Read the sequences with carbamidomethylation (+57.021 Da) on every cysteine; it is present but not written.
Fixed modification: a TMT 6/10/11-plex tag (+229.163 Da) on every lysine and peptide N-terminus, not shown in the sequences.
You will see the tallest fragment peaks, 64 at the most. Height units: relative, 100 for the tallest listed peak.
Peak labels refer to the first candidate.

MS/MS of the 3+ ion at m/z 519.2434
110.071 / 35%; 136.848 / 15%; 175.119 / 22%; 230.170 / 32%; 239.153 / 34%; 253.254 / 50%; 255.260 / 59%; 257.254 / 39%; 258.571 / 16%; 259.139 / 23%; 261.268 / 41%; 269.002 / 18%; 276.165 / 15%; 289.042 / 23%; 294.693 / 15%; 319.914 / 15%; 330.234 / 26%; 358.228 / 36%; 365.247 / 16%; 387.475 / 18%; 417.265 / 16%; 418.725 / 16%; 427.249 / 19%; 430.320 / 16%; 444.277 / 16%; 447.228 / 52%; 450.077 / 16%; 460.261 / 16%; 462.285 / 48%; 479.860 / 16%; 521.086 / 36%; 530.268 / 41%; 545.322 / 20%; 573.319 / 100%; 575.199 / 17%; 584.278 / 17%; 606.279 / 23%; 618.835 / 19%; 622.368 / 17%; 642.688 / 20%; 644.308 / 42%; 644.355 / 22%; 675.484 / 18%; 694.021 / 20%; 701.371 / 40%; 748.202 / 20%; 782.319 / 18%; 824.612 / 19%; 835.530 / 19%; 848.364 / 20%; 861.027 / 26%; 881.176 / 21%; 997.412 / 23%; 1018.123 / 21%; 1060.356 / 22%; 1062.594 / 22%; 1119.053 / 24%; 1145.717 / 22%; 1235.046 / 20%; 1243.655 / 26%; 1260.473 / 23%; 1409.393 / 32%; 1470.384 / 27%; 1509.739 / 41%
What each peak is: 175.119: y1 +R; 276.165: y2 +T; 447.228: y4 +GN; 358.228: b2 +GA; 573.319: b4 +SQ; 644.355: b5 +A; 701.371: b6 +G; 259.139: y2-NH3; 530.268: y5-CH4SO; 644.308: y6-CH4SO; 848.364: y8-CH4SO; 427.249: b3-H2O; 330.234: a2; 417.265: a3; 545.322: a4; 230.170: whole tag
Assignment: GASQAGM[Oxidation]NM[Oxidation]GNTR (99%)
Formula: C56[13C]4H103N20[15N]O23S2 | Source protein: Transgelin (MGAL_10B074503, A0A8B6CWL2) | Protein positions: 177-189

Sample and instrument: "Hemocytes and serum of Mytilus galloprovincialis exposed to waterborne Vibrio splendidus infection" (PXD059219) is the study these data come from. The biological source of the sample is Mytilus galloprovincialis. Mediterranean mussels were challenged with waterborne Vibrio splendidus for 24 hours and hemolymph proteomes were compared with unchallenged controls. Hemocytes and serum were analysed separately, each as a TMT 10-plex of 5 control and 5 infected pools, fractionated into 8 high-pH fractions. Sample conditions: run type: fraction series; material: hemocytes; tmt mix: 5 control and 5 Vibrio splendidus infected pools; fraction: high pH fraction 4. The protein sample was treated with trypsin for digestion. Note that the instrument was LTQ Orbitrap Elite.